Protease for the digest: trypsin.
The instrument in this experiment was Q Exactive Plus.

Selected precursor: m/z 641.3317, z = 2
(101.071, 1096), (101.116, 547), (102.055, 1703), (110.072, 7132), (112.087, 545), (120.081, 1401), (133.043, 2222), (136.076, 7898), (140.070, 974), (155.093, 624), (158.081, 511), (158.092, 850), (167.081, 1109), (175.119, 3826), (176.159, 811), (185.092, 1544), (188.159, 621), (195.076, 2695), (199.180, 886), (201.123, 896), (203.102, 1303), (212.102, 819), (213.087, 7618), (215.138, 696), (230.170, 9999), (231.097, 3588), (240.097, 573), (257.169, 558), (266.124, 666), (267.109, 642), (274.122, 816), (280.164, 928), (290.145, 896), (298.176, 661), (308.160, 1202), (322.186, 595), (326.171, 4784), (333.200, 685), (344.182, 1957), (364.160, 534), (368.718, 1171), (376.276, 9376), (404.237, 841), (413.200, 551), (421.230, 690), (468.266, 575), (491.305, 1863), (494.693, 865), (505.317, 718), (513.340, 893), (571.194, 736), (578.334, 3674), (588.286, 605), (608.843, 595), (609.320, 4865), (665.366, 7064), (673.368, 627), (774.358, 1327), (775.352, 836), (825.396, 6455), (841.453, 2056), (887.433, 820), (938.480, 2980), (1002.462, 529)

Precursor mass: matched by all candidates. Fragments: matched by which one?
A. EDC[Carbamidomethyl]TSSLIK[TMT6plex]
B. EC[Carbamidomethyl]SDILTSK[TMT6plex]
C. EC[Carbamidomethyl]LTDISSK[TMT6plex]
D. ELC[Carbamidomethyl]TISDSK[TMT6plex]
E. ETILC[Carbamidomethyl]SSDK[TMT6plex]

E - ETILC[Carbamidomethyl]SSDK[TMT6plex]. Looking at matched b and y ions, we get 1 for A, 1 for B, 1 for C, 3 for D and 9 for E.

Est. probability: 0.99
Annotated peaks:
376.276 → y1
491.305 → y2
578.334 → y3
665.366 → y4
825.396 → y5
413.200 → y5++
938.480 → y6
231.097 → b2
344.182 → b3
213.087 → b2-H2O
326.171 → b3-H2O
102.055 → a1
203.102 → a2
215.138 → int TI
274.122 → int LC[Carbamidomethyl]
133.043 → C(cam) immonium
230.170 → cleaved tag